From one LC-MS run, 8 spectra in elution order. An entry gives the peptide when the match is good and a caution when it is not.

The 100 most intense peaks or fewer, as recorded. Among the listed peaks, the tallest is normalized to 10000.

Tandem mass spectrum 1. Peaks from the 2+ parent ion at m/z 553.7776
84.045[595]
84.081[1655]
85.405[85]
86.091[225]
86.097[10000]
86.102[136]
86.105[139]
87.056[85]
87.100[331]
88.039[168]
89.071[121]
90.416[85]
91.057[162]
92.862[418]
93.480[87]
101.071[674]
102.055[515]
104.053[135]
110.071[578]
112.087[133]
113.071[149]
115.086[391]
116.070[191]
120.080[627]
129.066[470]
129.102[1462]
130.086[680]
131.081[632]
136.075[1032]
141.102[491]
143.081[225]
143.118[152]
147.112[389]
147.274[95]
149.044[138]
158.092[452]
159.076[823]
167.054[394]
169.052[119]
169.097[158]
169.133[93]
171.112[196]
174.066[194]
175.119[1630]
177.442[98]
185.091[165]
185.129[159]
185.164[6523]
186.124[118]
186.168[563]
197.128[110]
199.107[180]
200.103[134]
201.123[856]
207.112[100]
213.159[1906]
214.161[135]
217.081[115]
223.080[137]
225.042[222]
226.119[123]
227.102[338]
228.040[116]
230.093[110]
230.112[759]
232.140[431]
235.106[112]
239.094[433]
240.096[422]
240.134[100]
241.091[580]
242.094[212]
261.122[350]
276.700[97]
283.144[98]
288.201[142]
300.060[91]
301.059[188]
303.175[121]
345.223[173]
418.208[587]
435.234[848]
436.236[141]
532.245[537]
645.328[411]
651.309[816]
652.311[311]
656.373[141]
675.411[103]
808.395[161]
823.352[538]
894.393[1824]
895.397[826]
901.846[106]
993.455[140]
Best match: LVAGDSEPYR
Probability: 80%
Alternatives: none found
Ions assigned: y1 (175.119), y3 (435.234), y5 (651.309), y7 (823.352), y8 (894.393), y9 (993.455), b2 (213.159), y1-NH3 (158.092), y3-NH3 (418.208), a2 (185.164), AG-CO internal (101.071), AG internal (129.066), VA-CO internal (143.118), VA internal (171.112), EP-CO internal (199.107), SE internal (217.081), EP internal (227.102), PY internal (261.122), immonium E-H2O (84.045), immonium L/I (86.097), immonium D (88.039), immonium E (102.055), immonium R-NH3 (112.087), immonium Y (136.075), a2 isotope (186.168), b2 isotope (214.161), y3 isotope (436.236), y5 isotope (652.311), y8 isotope (895.397)

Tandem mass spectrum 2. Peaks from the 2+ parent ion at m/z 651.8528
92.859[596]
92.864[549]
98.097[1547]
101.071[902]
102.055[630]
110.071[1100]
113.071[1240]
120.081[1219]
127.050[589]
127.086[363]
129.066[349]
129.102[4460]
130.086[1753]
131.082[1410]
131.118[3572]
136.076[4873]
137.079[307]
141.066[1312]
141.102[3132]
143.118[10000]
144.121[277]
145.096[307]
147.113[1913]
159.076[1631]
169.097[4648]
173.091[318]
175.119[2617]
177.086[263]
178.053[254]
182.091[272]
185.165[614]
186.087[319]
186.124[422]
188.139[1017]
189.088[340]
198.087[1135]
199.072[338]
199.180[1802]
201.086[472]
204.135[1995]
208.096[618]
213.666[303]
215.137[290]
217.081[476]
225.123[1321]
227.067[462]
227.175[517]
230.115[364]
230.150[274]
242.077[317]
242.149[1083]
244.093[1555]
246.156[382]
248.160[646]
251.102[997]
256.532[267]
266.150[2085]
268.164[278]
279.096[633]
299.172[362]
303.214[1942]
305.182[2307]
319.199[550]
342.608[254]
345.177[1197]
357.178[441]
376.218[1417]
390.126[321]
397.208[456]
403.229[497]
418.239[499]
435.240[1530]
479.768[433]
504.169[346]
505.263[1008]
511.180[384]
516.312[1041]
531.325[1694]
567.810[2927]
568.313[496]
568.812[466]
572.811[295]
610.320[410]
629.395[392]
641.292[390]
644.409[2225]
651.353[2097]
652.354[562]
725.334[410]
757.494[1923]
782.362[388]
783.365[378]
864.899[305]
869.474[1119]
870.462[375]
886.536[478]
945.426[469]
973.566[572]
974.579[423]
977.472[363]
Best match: GTGNSEIILDRK
Probability: 99%
Alternatives: none found
Modified residues: none
Ions assigned: y1 (147.113), y2 (303.214), y3 (418.239), y4 (531.325), y5 (644.409), y6 (757.494), y7 (886.536), y8 (973.566), b2 (159.076), y1-H2O (129.102), y1-NH3 (130.086), b2-H2O (141.066), b3-H2O (198.087), b7-H2O (641.292), a2 (131.082), immonium E (102.055)

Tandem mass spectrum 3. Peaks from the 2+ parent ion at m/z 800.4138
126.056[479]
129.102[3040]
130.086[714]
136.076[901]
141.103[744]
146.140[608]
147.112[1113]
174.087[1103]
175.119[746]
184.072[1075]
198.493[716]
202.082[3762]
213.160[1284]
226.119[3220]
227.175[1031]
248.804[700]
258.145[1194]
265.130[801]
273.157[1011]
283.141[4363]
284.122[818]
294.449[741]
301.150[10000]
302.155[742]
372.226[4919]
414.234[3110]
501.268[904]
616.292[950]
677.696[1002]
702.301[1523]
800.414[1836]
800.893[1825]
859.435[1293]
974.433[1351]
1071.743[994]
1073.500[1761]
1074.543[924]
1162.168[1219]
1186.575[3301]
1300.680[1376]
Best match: no peptide assigned

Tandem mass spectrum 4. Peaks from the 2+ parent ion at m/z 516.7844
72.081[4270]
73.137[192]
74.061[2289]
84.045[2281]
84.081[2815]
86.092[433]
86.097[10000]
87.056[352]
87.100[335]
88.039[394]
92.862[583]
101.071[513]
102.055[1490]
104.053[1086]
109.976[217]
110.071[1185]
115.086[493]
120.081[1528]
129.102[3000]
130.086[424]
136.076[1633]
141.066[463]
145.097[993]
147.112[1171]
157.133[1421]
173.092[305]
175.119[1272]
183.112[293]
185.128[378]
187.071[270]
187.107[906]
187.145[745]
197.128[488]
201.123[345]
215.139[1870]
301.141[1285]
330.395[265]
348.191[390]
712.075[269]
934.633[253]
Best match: unassigned

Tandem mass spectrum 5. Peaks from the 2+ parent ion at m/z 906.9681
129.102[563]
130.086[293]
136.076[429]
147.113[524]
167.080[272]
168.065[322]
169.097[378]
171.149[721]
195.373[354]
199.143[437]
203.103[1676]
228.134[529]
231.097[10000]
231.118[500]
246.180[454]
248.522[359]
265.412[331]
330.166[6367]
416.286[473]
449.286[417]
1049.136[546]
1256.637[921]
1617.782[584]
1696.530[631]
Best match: TEVVQPAEQQSAEGLVK
Probability: 85%
Alternatives: none found
Modified residues: none
Ions assigned: y1 (147.113), y2 (246.180), y4 (416.286), y12 (1256.637), b2 (231.097), b3 (330.166), y1-H2O (129.102), y1-NH3 (130.086), a2 (203.103), PA internal (169.097), VV-CO internal (171.149), VV internal (199.143), VQ internal (228.134)

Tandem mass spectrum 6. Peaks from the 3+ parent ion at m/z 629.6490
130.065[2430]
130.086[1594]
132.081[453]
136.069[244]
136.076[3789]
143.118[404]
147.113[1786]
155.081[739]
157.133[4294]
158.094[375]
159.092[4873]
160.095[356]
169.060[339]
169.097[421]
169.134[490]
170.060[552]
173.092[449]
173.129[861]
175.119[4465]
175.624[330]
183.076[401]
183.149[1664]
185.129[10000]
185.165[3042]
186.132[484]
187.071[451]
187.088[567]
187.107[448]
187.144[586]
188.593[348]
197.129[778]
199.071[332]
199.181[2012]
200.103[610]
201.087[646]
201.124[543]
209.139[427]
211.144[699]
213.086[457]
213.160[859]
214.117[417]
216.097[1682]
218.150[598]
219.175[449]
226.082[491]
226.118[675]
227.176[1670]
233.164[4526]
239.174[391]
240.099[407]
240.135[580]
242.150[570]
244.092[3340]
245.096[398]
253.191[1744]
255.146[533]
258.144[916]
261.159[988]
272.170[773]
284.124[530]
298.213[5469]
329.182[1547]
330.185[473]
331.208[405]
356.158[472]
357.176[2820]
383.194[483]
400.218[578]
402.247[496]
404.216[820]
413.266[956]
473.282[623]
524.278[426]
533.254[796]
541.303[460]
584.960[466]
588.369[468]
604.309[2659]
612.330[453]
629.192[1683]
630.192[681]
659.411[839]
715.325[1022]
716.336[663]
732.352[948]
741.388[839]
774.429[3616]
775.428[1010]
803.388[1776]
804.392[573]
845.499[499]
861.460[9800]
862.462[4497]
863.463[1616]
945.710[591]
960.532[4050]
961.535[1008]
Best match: NELLAAETELAQAEGAEK
Probability: 98%
Alternatives: none found
Modified residues: none
Ions assigned: y1 (147.113), y4 (404.216), y5 (533.254), y7 (732.352), y8 (803.388), b2 (244.092), b3 (357.176), b5 (541.303), b6 (612.330), y1-NH3 (130.086), y2-H2O (258.144), y7-NH3 (715.325), b2-H2O (226.082), b5-NH3 (524.278), a2 (216.097), a3 (329.182), b2 isotope (245.096), a3 isotope (330.185), y8 isotope (804.392)

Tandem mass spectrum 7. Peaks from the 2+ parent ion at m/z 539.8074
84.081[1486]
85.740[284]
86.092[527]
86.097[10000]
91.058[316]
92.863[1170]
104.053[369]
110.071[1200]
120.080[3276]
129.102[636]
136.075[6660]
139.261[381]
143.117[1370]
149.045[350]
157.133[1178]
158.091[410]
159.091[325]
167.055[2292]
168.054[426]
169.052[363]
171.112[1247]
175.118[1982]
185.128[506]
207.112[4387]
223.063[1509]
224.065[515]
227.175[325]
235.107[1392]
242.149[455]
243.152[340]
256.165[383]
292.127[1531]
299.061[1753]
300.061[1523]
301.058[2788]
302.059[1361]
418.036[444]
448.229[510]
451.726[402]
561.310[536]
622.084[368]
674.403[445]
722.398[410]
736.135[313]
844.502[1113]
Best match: AYGLLLAAMR
Probability: 85%
Alternatives: none found
Modified residues: none
Ions assigned: y1 (175.118), y4 (448.229), y5 (561.310), y6 (674.403), y8 (844.502), b2 (235.107), b3 (292.127), y1-NH3 (158.091), a2 (207.112), GL-CO internal (143.117), LA-CO internal (157.133), GL internal (171.112), LA internal (185.128), LL internal (227.175), LAA internal (256.165), immonium L/I (86.097), immonium M (104.053), immonium Y (136.075)

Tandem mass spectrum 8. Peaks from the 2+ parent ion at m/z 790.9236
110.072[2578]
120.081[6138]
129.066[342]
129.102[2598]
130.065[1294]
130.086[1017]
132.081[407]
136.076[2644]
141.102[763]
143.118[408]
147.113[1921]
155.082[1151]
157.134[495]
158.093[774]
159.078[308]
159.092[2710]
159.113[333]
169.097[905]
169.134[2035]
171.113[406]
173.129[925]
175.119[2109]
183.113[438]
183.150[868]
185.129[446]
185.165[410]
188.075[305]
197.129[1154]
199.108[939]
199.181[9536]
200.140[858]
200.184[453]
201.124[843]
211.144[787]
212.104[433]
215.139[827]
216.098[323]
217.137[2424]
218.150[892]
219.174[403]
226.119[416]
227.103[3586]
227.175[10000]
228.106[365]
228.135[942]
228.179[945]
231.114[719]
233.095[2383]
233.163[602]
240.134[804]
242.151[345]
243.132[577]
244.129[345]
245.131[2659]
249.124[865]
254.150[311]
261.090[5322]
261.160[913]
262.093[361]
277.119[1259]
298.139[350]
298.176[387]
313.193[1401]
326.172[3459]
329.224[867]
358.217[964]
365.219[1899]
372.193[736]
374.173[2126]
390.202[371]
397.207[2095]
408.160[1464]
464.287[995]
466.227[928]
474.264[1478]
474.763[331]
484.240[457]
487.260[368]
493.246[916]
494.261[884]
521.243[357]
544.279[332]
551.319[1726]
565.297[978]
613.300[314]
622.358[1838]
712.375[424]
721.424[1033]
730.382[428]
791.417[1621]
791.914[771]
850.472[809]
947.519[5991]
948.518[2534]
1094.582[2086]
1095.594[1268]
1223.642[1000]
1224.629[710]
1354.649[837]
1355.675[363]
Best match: ILMDFPEVATVFAK
Probability: 75%
Alternatives: none found
Ions assigned: y1 (147.113), y2 (218.150), y3 (365.219), y4 (464.287), y11 (1223.642), b2 (227.175), b3 (358.217), y1-H2O (129.102), y1-NH3 (130.086), y2-H2O (200.140), y2-NH3 (201.124), a2 (199.181), PEV internal (326.172), FPE internal (374.173), PEVA internal (397.207), immonium F (120.081), a2 isotope (200.184), b2 isotope (228.179)

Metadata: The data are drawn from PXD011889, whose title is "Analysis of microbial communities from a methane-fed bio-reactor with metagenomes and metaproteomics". Conditions of this sample: organism: bioreactor microbial community (Methylocystis, Pseudoxanthomonas, Meiothermus); treatment: methane with selenate as electron acceptor. Proteolytic enzyme: trypsin. MS2 spectra: HCD, acquired on Q Exactive Plus.